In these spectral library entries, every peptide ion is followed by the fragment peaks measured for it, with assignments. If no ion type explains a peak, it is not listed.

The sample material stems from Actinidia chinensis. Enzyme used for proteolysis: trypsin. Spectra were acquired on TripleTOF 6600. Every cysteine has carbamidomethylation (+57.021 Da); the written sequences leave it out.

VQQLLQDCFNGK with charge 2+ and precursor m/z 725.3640
120.081, 5 (Imm-F);
204.136, 8 (y2);
211.107, 15 (b2-NH3);
228.135, 48 (b2);
356.194, 48 (b3);
465.250, 10 (y4);
469.284, 33 (b4);
582.362, 10 (b5);
602.792, 18 (y10-H2O^2);
611.794, 13 (y10^2);
625.270, 38 (y5);
740.301, 48 (y6);
851.329, 28 (y7-NH3);
868.358, 58 (y7);
964.419, 13 (y8-NH3);
981.447, 94 (y8);
1094.523, 85 (y9);
1205.551, 51 (y10-NH3);
1222.589, 100 (y10);
1229.541, 8 (b10-NH3);
1246.594, 5 (b10)
Assignment confidence: confident